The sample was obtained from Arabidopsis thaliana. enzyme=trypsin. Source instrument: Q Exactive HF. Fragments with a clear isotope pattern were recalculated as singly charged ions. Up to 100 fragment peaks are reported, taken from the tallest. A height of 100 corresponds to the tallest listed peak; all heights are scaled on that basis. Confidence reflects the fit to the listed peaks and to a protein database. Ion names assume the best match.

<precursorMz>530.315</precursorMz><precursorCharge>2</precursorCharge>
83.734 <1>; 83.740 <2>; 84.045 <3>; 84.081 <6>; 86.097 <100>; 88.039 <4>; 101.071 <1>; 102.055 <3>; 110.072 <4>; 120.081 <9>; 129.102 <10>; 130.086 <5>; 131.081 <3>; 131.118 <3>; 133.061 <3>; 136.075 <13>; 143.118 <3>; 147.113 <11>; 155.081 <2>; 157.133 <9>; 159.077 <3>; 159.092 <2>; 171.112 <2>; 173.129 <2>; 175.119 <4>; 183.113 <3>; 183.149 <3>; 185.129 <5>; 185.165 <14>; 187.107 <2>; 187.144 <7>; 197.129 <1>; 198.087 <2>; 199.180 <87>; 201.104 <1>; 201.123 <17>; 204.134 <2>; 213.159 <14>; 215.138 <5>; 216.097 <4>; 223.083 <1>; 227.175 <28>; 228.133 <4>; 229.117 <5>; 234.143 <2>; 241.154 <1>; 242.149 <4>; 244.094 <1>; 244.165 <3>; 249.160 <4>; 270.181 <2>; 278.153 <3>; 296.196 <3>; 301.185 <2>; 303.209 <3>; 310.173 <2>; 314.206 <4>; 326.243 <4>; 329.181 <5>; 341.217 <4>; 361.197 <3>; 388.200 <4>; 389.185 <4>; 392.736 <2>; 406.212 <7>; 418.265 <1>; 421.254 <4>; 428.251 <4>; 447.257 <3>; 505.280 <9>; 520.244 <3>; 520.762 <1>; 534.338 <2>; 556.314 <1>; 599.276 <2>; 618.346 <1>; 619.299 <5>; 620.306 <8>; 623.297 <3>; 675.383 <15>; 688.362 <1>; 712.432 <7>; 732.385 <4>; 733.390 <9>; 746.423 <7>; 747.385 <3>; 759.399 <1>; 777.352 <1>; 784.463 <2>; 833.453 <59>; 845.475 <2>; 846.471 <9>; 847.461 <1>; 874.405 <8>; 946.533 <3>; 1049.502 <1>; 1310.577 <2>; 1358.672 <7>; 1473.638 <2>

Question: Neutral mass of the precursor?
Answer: Using (m/z − 1.00728) × 2, the mass is 1058.615 Da.

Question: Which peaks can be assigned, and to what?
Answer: {"y1": 147.113, "y2": 278.153, "y3": 406.212, "y4": 505.280, "y6": 675.383, "y7": 746.423, "y8": 833.453, "y9": 946.533, "b2": 227.175, "b3": 314.206, "y1-H2O": 129.102, "y1-NH3": 130.086, "y3-H2O": 388.200, "y3-NH3": 389.185, "b3-H2O": 296.196, "a2": 199.180, "internal SA-CO": 131.081, "internal GI-CO": 143.118, "internal SA": 159.077, "internal GI": 171.112, "internal IS-CO": 173.129, "internal IS-H2O": 183.113, "internal IV-CO": 185.165, "internal SAG-H2O": 198.087, "internal IS": 201.123, "internal IV": 213.159, "internal SAG": 216.097, "internal VQ": 228.133, "internal AGI": 242.149, "internal GIV": 270.181, "internal ISAG": 329.181, "internal IVQ": 341.217, "imm(Q-NH3)": 84.045, "imm(K-NH3)": 84.081, "imm(L/I)": 86.097, "imm(Q)": 101.071}

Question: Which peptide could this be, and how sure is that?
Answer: LISAGIVQMK [99%]

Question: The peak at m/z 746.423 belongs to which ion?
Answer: m/z 746.423: y7, the last 7 residues (AGIVQMK), charge 1+.